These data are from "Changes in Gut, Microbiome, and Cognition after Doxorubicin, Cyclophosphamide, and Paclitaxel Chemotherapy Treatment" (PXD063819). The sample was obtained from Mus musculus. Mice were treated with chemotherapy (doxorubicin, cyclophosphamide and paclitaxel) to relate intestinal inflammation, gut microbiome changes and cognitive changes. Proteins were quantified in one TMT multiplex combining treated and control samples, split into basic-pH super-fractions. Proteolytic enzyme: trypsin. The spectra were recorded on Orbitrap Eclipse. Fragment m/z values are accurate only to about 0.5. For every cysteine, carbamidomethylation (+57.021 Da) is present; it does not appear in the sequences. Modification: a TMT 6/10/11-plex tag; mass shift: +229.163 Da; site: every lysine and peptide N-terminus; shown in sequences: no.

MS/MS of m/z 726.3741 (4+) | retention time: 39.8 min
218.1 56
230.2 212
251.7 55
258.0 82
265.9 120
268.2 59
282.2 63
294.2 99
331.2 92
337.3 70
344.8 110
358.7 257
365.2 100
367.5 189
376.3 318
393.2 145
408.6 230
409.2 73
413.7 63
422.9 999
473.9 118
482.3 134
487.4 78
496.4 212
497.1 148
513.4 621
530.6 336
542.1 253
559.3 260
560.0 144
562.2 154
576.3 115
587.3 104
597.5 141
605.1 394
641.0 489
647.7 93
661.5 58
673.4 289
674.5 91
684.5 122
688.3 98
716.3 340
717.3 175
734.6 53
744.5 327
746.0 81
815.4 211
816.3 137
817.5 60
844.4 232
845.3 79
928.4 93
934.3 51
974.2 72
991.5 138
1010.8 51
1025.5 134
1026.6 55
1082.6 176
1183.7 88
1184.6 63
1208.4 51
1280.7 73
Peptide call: YHGEQFCGLLTSPTGPLAACHK (firm, 99%)
Modifications: only the fixed ones; Elemental formula: C123[13C]8H202N32[15N]2O36S2; Precursor error: +0.0 ppm; Cleavages seen: 20 of 21; Source protein: Mucin-2 (Fcgbp, E9Q9C6); Organism: Mus musculus; Neutral mass: 2901.467 Da; Residues the ladder does not order: L10-T11
Ions assigned: 376.3 y1 | 513.4 y2 | 673.4 y3 | 337.3 y3^2 | 744.5 y4 | 815.4 y5 | 928.4 y6 | 1025.5 y7 | 1082.6 y8 | 542.1 y8^2 | 1183.7 y9 | 1280.7 y10 | 641.0 y10^2 | 684.5 y11^2 | 393.2 b1 | 265.9 b2^2 | 587.3 b3 | 294.2 b3^2 | 716.3 b4 | 358.7 b4^2 | 844.4 b5 | 422.9 b5^2 | 991.5 b6 | 576.3 b7^2 | 1208.4 b8 | 605.1 b8^2 | 661.5 b9^2 | 365.2 a1 | 559.3 a3 | 688.3 a4 | 496.4 b6^2 or y2-17 | 674.5 y3+i | 717.3 b4+i | 816.3 y5+i | 845.3 b5+i | 1026.6 y7+i | 1184.6 y9+i